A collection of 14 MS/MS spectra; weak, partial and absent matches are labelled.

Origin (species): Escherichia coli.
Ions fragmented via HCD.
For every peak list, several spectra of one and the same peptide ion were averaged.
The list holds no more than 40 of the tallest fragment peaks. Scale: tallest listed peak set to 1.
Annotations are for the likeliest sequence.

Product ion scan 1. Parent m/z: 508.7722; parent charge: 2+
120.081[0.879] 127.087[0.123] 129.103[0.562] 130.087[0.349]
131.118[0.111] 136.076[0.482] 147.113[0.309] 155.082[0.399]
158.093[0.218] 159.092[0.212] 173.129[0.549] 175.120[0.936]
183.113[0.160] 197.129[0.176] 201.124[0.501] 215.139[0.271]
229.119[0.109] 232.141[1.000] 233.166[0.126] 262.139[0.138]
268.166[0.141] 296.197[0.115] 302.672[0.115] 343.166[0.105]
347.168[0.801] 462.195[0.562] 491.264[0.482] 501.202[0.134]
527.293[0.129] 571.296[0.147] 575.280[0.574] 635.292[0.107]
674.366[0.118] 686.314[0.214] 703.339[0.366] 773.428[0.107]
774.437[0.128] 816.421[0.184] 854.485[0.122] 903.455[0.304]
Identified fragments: y1+ +R 175.120, y2+ +G 232.141, y3+ +D 347.168, y4+ +N[Deamidated] 462.195, y5+ +L 575.280, y6+ +Q 703.339, y7+ +I 816.421, y8+ +S 903.455, b2+ +IS 201.124, y1-NH3+ 158.093, y6-NH3+ 686.314, y6-H2O++ 343.166, b2-H2O+ 183.113, b3-H2O+ 296.197, a2+ 173.129, int(LN[Deamidated]) 229.119
Suggested sequence: ISIQLN[Deamidated]DGR [99%]
Calculated monoisotopic mass: 1015.5298 Da
Matched intensity: 53%
Protein match: Periplasmic pH-dependent serine endoprotease DegQ (degQ, P39099)
Position in protein: 117-125
Species: Escherichia coli

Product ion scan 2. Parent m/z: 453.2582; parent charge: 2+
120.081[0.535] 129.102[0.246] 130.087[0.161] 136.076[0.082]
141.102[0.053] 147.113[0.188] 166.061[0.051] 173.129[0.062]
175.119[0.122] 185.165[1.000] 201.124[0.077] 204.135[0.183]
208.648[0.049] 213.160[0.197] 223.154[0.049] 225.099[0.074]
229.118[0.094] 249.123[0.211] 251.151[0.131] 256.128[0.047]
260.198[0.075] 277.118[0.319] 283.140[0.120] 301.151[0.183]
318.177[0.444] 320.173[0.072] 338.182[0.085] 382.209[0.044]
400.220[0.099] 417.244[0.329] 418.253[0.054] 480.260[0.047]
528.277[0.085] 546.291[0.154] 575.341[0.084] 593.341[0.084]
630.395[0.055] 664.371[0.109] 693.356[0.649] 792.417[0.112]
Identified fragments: y1+ +K 147.113, y2+ +G 204.135, y3+ +N 318.177, y4+ +V 417.244, y5+ +E 546.291, y6+ +F 693.356, y7+ +V 792.417, b2+ +IV 213.160, y1-H2O+ 129.102, y1-NH3+ 130.087, y3-NH3+ 301.151, y4-NH3+ 400.220, y5-H2O+ 528.277, y6-H2O++ 338.182, a2+ 185.165, int(EV-CO) 201.124, int(EV) 229.118, int(FE-CO) 249.123, int(FE) 277.118, imm. F 120.081, y4+ 13C 418.253
Suggested sequence: IVFEVNGK [99%]
Calculated monoisotopic mass: 904.5018 Da
Matched intensity: 79%

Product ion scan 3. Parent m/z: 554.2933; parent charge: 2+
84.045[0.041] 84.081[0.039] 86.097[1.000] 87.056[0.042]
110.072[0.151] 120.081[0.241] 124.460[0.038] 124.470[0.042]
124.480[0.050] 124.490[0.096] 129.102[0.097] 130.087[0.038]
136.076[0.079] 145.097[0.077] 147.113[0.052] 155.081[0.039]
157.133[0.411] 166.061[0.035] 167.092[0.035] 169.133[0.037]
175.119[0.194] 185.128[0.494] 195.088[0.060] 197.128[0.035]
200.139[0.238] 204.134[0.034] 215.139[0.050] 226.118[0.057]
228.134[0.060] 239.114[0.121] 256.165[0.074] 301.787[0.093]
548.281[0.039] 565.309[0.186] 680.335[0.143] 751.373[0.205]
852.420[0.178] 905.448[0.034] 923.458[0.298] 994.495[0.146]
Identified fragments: y1+ +R 175.119, y4+ +NYL 565.309, y5+ +D 680.335, y6+ +A 751.373, y7+ +T 852.420, y8+ +A 923.458, y9+ +A 994.495, b2+ +IA 185.128, b3+ +A 256.165, y4-NH3+ 548.281, y8-H2O+ 905.448, a2+ 157.133, imm. L/I 86.097, imm. N 87.056, imm. Y 136.076
Suggested sequence: IAATADNYLR [99%]
Calculated monoisotopic mass: 1106.5720 Da
Matched intensity: 66%
Protein match: Quinoprotein glucose dehydrogenase (gcd, P15877)
Position in protein: 725-734
Species: Escherichia coli

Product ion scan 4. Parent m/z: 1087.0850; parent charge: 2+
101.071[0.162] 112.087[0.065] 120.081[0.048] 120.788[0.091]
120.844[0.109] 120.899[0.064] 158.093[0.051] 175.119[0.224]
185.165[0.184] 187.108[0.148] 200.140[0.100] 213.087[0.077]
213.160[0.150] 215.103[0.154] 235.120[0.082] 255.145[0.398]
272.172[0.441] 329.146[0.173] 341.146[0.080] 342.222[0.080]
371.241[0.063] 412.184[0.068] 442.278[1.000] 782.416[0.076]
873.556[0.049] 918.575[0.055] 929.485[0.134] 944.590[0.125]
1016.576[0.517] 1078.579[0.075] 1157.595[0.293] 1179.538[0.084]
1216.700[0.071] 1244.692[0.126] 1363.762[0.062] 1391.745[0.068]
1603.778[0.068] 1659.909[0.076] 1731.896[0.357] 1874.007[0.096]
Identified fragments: y1+ +R 175.119, y2+ +P 272.172, y3+ +V 371.241, y4+ +A 442.278, y7+ +PQD 782.416, y8+ +F 929.485, y10+ +VE 1157.595, b2+ +IV 213.160, b10+ 1016.576, b12+ +VE 1244.692, b13+ +F 1391.745, b16+ +PQD 1731.896, y1-NH3+ 158.093, y2-NH3+ 255.145, y15-NH3+ 1603.778, a2+ 185.165, a12+ 1216.700, a13+ 1363.762, p-NH3++ 1078.579, int(PQD) 341.146, int(PQDA) 412.184, imm. Q 101.071, imm. R-NH3 112.087, imm. F 120.081
Suggested sequence: IVQVIGAVVDVEFPQDAVPR + a sodium ion in place of a proton (+21.982 Da) (site open) [90%]
Protein match: ATP synthase subunit beta (atpD, P0ABB4)
Position in protein: 6-25
Species: Escherichia coli

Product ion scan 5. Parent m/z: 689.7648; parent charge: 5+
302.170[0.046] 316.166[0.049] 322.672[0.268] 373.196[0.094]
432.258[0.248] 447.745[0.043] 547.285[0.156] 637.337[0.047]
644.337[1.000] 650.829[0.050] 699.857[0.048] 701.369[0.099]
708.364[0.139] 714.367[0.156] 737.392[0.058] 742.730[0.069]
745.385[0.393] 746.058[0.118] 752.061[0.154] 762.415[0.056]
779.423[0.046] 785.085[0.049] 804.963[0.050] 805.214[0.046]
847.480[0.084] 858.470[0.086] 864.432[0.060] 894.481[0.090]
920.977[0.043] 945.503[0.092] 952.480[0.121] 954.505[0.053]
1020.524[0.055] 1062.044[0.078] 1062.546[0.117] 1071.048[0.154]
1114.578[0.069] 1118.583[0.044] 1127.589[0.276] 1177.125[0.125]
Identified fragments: y4+ 432.258, y5+ +D 547.285, y6+ +P 644.337, y6++ 322.672, y7+ +T 745.385, y7++ 373.196, y8+ +I 858.470, y9+ +S 945.503, b7+ 894.481, b7++ 447.745, b9+ +GY 1114.578, b10++ +W 650.829, b17++ 1020.524, b18++ +T 1071.048, b18+++ 714.367, b19++ +L 1127.589, b19+++ 752.061, b20++ +V 1177.125, b20+++ 785.085, b18-H2O++ 1062.044, b19-H2O++ 1118.583, int(SIT) 302.170, b18-H2O++ 13C 1062.546
Suggested sequence: IRYKAFDGYWGTKPQIDTLVFSITPDASVR [90%]
Calculated monoisotopic mass: 3443.7878 Da
Matched intensity: 76%
Protein match: Dipeptide-binding protein (dppA, P23847)
Position in protein: 224-253
Species: Escherichia coli

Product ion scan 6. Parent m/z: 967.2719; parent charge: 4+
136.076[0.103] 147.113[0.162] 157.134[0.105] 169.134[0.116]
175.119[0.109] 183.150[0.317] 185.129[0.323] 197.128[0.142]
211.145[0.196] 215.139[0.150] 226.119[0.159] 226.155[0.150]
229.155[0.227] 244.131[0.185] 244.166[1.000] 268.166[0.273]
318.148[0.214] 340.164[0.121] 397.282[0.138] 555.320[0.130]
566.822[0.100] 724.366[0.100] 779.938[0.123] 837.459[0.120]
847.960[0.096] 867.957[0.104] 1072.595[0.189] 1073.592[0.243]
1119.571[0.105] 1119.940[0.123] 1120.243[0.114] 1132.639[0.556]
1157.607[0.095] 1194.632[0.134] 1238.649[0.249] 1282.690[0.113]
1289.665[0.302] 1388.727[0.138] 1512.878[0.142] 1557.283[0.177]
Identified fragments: y1+ +K 147.113, y2+ +P 244.166, y5+ +PVD 555.320, y34+++ 1119.571, b2+ +IA 185.129, b4+ +VL 397.282, y2-H2O+ 226.155, a2+ 157.134, imm. Y 136.076
Suggested sequence: IAVLLGGTSAEREVSLNSGAAVLAGLREGGIDAYPVDPK [60%]

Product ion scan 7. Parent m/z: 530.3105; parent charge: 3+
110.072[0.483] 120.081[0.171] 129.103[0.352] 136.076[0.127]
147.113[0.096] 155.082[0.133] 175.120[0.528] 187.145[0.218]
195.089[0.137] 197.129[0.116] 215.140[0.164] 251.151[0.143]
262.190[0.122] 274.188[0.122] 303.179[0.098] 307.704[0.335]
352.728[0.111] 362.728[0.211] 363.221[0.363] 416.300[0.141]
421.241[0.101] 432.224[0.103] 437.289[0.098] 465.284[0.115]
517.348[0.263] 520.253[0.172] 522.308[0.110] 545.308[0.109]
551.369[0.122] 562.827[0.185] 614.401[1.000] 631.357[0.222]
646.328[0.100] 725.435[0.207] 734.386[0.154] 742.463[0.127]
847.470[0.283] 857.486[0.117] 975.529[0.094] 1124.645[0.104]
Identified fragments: y1+ +R 175.120, y3+ +LK 416.300, y4+ +T 517.348, y5+ +P 614.401, y5++ 307.704, y6+ +Q 742.463, y7+ +D 857.486, y10+ +GPL 1124.645, y10++ 562.827, y11++ +H 631.357, y11+++ 421.241, b2+ +IT 215.140, b4+ +LH 465.284, b5+ +G 522.308, b8+ +PLD 847.470, b9+ +Q 975.529, y6-NH3+ 725.435, y6-H2O++ 362.728, y6-NH3++ 363.221, b2-H2O+ 197.129, a2+ 187.145, a4+ 437.289, int(GP) 155.082, int(HG) 195.089, int(LH) 251.151, imm. H 110.072
Suggested sequence: ITLHGPLDQPTLKR [99%]
Calculated monoisotopic mass: 1587.9097 Da
Matched intensity: 75%
Protein match: Erythronate-4-phosphate dehydrogenase (pdxB, P05459)
Position in protein: 298-311
Species: Escherichia coli

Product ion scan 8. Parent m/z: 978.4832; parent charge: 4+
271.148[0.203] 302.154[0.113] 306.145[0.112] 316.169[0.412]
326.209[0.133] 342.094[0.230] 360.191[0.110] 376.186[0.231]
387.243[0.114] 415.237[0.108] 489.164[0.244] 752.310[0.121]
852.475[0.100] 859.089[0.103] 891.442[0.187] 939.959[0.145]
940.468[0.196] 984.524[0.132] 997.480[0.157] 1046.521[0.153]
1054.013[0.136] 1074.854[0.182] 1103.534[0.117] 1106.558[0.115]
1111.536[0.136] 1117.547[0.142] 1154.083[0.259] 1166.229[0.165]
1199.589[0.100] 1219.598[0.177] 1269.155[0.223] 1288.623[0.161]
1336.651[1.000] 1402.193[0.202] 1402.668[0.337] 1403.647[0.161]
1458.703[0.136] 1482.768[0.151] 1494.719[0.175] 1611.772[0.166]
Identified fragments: y17++ 939.959, y18++ +D 997.480, y19++ +L 1054.013, y20++ +V 1103.534, y21++ +T 1154.083, y22++ +M 1219.598, y23+++ +H 859.089, y24+++ +P 891.442, y25++ +M 1402.193, y26++ +L 1458.703, y31+++ 1166.229, b3+ +IAM 316.169, b4+ +V 415.237, b12+ 1336.651, a4+ 387.243, int(AMV) 302.154, int(SFA) 306.145, y17++ 13C 940.468
Suggested sequence: IAMVFQSFALMPHMTVLDNTAFGMELAGINAEERR [90%]
Calculated monoisotopic mass: 3909.9038 Da
Matched intensity: 51%
Protein match: Glycine betaine/proline betaine transport system ATP-binding protein ProV (proV, P14175)
Position in protein: 108-142
Species: Escherichia coli

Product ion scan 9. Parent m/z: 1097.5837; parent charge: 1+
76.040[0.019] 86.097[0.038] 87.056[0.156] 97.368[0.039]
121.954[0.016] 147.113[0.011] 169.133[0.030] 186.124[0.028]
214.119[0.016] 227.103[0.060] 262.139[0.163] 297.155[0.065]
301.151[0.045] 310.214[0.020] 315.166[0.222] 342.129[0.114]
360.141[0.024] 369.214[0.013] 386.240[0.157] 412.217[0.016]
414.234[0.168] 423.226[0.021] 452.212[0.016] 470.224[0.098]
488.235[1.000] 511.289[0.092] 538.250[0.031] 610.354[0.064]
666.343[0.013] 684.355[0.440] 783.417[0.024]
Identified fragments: y1+ +K 147.113, y2+ +D 262.139, y4+ +PE 488.235, y6+ +PV 684.355, y7+ +V 783.417, b3+ +ISN 315.166, b4+ +V 414.234, b5+ +P 511.289, b6+ +V 610.354, y4-H2O+ 470.224, y6-H2O+ 666.343, a4+ 386.240, int(NV-CO) 186.124, int(NV) 214.119, int(PE) 227.103, int(SNV) 301.151, int(PED) 342.129, int(PVPE) 423.226, int(PVPED) 538.250, imm. L/I 86.097, imm. N 87.056
Suggested sequence: ISNVPVPEDK [99%]
Calculated monoisotopic mass: 1096.5764 Da
Matched intensity: 92%
Protein match: Uncharacterized sulfatase YdeN (ydeN, P77318)
Position in protein: 189-198
Species: Escherichia coli

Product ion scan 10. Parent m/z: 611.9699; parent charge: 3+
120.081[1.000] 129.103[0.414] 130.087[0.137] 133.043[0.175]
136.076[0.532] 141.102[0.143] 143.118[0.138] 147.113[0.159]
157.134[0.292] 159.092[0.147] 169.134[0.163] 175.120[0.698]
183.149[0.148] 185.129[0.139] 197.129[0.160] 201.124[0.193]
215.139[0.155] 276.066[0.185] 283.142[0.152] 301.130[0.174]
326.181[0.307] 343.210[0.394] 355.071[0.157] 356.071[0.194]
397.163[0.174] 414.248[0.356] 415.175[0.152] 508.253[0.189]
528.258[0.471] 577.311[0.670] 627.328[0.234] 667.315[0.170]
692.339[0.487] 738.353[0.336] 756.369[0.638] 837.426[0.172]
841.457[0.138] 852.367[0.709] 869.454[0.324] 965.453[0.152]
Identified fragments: y1+ +R 175.120, y3+ +PA 343.210, y4+ +A 414.248, y5+ +Y 577.311, y6+ +D 692.339, y7+ +C[Carbamidomethyl] 852.367, y8+ +L 965.453, b2+ +HY 301.130, b3+ +N 415.175, b4+ +I 528.258, b5+ +V 627.328, b6+ +E 756.369, b7+ +L 869.454, y3-NH3+ 326.181, b3-H2O+ 397.163, b6-H2O+ 738.353, a7+ 841.457, int(C[Carbamidomethyl]D) 276.066, imm. C(cam) 133.043, imm. Y 136.076
Suggested sequence: HYNIVELLC[Carbamidomethyl]DYAPAR [99%]
Calculated monoisotopic mass: 1832.8880 Da
Matched intensity: 62%
Protein match: Blue light- and temperature-regulated antirepressor BluF (bluF, P75990)
Position in protein: 71-85
Species: Escherichia coli

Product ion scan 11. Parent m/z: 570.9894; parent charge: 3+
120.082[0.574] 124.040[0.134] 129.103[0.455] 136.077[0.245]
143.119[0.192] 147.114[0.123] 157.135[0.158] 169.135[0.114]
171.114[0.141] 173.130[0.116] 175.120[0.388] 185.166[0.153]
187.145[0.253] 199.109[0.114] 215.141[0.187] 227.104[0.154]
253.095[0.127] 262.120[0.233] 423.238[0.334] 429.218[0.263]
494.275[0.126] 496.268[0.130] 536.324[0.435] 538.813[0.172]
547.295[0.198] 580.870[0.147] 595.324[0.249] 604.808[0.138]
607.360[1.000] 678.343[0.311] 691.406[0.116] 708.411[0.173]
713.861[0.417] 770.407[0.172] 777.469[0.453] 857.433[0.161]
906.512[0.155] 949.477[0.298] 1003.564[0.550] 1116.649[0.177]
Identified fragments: y1+ +R 175.120, y3+ +TF 423.238, y4+ +L 536.324, y5+ +A 607.360, y7+ +GI 777.469, y8+ +E 906.512, y9+ +P 1003.564, y10+ +L 1116.649, y12++ +HK 691.406, b2+ +IT 215.141, b5+ +DHK 595.324, b6+ +L 708.411, b9++ +PEG 496.268, a2+ 187.145, int(GI-CO) 143.119, int(GI) 171.114, int(PE-CO) 199.109, int(PE) 227.104, int(DH) 253.095, int(DHKL) 494.275, imm. F 120.082
Suggested sequence: ITDHKLPEGIALTFR [99%]
Calculated monoisotopic mass: 1709.9465 Da
Matched intensity: 60%

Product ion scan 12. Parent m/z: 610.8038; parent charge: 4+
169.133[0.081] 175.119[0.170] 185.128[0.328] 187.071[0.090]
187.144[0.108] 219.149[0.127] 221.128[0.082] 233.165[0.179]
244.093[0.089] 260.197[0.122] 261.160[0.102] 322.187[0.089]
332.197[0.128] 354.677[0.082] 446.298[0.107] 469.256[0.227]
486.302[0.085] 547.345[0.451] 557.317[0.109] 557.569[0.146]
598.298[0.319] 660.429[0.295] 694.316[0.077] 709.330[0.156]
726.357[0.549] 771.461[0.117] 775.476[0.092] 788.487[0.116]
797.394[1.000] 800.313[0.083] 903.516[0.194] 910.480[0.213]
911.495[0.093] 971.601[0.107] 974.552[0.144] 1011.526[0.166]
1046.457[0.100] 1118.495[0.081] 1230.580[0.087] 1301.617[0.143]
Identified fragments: y1+ +R 175.119, y2+ +F 322.187, y3+ +F 469.256, y4+ +E 598.298, y5+ +Q 726.357, y6+ +A 797.394, y7+ +L 910.480, y8+ +T 1011.526, b2+ +IA 185.128, b3+ +F 332.197, b11+ 1230.580, b12+ +A 1301.617, y5-NH3+ 709.330, y5-H2O++ 354.677, int(DA) 187.071, y7+ 13C 911.495
Suggested sequence: IAFVTGHPEYDAQTLAQEFFR [99%]
Calculated monoisotopic mass: 2439.1859 Da
Matched intensity: 55%
Protein match: Homoserine O-succinyltransferase (metAS, P07623)
Position in protein: 229-249
Species: Escherichia coli

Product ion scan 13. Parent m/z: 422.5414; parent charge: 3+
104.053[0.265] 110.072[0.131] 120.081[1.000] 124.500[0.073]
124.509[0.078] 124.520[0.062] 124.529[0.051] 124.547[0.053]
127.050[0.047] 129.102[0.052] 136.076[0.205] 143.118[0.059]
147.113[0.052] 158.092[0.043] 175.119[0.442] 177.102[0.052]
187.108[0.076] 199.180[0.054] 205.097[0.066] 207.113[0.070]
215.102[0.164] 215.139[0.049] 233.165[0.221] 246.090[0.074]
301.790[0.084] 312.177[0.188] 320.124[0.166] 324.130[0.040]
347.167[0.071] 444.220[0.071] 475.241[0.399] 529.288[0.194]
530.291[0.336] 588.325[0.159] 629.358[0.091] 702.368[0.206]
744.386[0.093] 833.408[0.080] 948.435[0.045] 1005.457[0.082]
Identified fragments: y1+ +R 175.119, y2+ +H 312.177, y3+ +Y 475.241, y4+ +I 588.325, y5+ +N 702.368, y6+ +M 833.408, y7+ +D 948.435, y8+ +G 1005.457, y1-NH3+ 158.092, a2+ 233.165, int(FG-CO) 177.102, int(FG) 205.097, int(MN) 246.090, int(FGD) 320.124, imm. M 104.053, imm. H 110.072, imm. F 120.081, imm. Y 136.076
Suggested sequence: IFGDMNIYHR [99%]
Calculated monoisotopic mass: 1264.6023 Da
Matched intensity: 67%
Protein match: Cell division protein ZipA (zipA, P77173)
Position in protein: 222-231
Species: Escherichia coli

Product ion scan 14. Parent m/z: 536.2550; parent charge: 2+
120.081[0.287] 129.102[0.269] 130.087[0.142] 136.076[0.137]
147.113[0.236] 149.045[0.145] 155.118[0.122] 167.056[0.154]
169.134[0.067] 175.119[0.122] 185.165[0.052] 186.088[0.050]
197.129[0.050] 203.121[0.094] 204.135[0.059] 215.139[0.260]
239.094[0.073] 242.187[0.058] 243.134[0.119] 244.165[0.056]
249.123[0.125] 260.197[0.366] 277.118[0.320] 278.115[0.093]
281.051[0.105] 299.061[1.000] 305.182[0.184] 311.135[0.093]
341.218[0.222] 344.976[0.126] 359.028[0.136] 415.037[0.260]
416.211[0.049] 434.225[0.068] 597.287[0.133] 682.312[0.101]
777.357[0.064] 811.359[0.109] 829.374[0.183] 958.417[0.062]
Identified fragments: y1+ +K 147.113, y2+ +G 204.135, y3+ +T 305.182, y4+ +E 434.225, y5+ +Y 597.287, y7+ +TM 829.374, y8+ +E 958.417, b2+ +IE 243.134, y1-H2O+ 129.102, y1-NH3+ 130.087, y4-H2O+ 416.211, y7-H2O+ 811.359, a2+ 215.139, imm. Y 136.076
Suggested sequence: IETMYETGK [99%]
Calculated monoisotopic mass: 1070.4954 Da
Matched intensity: 32%